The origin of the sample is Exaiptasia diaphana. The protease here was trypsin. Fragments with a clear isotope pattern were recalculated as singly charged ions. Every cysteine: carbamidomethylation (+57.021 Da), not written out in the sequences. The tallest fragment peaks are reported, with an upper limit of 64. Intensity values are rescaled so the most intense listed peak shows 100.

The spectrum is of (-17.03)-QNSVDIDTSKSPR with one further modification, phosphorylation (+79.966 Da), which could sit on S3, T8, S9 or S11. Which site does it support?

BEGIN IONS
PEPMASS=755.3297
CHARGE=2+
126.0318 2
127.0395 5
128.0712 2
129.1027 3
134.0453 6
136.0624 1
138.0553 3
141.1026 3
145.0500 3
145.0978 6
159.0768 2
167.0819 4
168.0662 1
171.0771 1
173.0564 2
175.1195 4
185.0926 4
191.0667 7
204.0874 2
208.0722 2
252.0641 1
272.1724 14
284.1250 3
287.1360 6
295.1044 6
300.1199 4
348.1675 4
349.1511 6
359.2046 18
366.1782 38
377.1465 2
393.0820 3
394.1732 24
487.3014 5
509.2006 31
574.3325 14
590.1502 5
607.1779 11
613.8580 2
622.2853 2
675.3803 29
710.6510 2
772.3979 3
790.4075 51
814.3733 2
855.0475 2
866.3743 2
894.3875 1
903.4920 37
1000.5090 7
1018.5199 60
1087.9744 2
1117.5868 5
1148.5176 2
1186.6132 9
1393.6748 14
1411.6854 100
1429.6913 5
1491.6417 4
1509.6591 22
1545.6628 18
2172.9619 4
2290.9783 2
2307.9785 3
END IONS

Ion evidence (y7 at 790.4075, y8 at 903.4920 and y9 at 1018.5199) fits S3, not T8. ion(s): y7 at 790.4075, y8 at 903.4920 and y9 at 1018.5199 | fits: S3 | does not fit: S9. Putting the modification on S3 matches y7 at 790.4075, y8 at 903.4920 and y9 at 1018.5199; putting it on S11 does not. The site of modification is S3; the peptide is (-17.03)-QNS(+79.97)VDIDTSKSPR.

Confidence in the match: 0.99
Ions assigned:
mz,ion
1018.5199,y9
790.4075,y7
903.4920,y8
509.2006,b5-H3PO4
675.3803,y6
394.1732,b4-H3PO4
1509.6591,precursor
359.2046,y3
574.3325,y5
272.1724,y2
607.1779,b5
1186.6132,y11-H3PO4
1000.5090,y9-H2O
295.1044,b3-H3PO4
590.1502,b5-NH3
487.3014,y4
1117.5868,y10
167.0819,int(SP-H2O)
175.1195,y1
185.0926,int(SP)
772.3979,y7-H2O
393.0820,b3
622.2853,b6-H3PO4
208.0722,b2-H2O